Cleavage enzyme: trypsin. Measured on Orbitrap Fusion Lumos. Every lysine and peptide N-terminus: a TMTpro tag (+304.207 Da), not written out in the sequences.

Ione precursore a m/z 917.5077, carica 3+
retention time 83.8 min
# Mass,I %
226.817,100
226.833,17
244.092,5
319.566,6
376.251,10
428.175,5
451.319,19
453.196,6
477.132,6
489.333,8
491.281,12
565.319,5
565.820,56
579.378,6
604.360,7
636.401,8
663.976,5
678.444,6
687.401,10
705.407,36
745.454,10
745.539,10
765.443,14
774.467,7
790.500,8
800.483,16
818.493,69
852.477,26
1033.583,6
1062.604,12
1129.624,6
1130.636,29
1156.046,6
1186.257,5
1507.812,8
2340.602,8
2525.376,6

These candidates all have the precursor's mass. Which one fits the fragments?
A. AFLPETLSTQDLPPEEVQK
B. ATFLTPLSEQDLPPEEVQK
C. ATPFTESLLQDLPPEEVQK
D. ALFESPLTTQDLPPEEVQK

Answer: D
For the b and y ions, the match counts are 9 for A, 8 for B, 8 for C and 13 for D.

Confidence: 99%
Ion assignments:
b1: 376.251
y1: 451.319
int. PPEE: 453.196
b2: 489.333
y7²⁺: 565.820
y2: 579.378
b3: 636.401
y3: 678.444
b4: 765.443
b5: 852.477
y6: 1033.583
b7: 1062.604
y7: 1130.636
b11: 1507.812